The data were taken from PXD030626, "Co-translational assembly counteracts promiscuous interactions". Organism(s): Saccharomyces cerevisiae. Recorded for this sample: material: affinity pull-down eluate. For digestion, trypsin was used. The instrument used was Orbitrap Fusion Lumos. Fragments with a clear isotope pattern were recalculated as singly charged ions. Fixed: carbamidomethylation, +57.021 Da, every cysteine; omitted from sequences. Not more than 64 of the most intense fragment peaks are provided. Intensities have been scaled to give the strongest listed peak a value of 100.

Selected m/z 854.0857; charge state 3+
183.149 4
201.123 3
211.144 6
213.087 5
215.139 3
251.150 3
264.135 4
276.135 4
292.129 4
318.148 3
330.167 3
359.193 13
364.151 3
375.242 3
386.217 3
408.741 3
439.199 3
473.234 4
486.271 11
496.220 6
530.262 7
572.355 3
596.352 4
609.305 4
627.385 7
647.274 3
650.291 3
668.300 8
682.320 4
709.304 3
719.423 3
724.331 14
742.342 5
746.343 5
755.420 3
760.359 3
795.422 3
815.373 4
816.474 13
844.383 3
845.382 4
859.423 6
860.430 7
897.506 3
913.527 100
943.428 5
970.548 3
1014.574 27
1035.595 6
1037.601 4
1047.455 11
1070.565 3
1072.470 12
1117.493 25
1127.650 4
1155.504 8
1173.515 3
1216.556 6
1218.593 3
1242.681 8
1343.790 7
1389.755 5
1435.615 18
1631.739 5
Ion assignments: {"y(3)+": 359.19, "y(4)+": 473.23, "y(8)+": 844.38, "y(10)+": 1117.49, "y(11)+": 1216.56, "y(13)++": 746.34, "b(3)+": 318.15, "b(6)+": 647.27, "b(7)+": 760.36, "b(8)+": 859.42, "b(7)-H2O+": 742.34, "b(8)-CH4SO+": 795.42}
Call: IGM(+15.99)AEEIVPLFQVAW(+15.99)NDAANPDK
Confidence: possible
Precursor neutral mass: 2559.235 Da